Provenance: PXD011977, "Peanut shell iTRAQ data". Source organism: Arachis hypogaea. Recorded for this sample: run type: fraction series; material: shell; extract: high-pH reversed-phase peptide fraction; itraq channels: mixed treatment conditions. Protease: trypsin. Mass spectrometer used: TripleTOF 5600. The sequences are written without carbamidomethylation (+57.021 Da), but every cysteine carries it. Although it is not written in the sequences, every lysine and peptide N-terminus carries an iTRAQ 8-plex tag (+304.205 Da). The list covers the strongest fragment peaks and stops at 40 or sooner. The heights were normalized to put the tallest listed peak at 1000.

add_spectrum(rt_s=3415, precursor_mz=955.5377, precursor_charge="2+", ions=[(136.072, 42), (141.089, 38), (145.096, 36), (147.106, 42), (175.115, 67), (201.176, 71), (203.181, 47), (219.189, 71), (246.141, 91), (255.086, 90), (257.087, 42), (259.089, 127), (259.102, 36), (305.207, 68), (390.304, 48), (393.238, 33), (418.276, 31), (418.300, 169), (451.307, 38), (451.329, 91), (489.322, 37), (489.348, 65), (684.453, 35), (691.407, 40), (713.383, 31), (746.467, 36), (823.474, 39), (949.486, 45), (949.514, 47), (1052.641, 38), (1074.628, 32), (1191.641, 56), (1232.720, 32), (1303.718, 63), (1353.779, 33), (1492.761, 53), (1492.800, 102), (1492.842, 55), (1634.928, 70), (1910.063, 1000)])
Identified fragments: y7 at 949.486 | y12 at 1492.761 | b1 at 418.300 | b7 at 1074.628 | a1 at 390.304
Sequence: IATELELWQEAFR (0.90)
Modifications: only the fixed ones | Formula: C81[13C]7H136N21[15N]O25 | Calculated monoisotopic mass: 1909.0252 Da | Precursor mass error: +18.6 ppm | Explained intensity: 11% | Backbone bonds with an ion: 3 of 12 | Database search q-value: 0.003 | Taxon: Arachis hypogaea | Observed mass: 1909.061 Da